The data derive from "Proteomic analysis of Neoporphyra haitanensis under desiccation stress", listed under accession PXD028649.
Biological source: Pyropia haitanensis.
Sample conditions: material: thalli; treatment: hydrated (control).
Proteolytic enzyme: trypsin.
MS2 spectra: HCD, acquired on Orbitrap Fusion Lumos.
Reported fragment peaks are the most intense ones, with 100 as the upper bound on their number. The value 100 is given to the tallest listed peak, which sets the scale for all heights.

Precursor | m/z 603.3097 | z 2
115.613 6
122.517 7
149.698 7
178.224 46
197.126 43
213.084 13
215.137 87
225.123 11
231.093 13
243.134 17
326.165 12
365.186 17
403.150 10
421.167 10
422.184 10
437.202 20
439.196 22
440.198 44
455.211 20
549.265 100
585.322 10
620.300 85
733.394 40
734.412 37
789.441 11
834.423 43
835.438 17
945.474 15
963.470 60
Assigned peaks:
365.186 y3 +SMK
549.265 y5 +PS
620.300 y6 +A
733.394 y7 +L
834.423 y8 +T
963.470 y9 +E
243.134 b2 +EI
945.474 y9-18
225.123 b2-18
455.211 b4-18
215.137 a2
Candidate peptides: {"EIETLAPSSMK": "secure, 99%"}
Molecular formula: C51H88N12O19S; Theoretical neutral mass: 1204.6009 Da; Precursor mass error: +3.2 ppm; Intensity explained: 59%; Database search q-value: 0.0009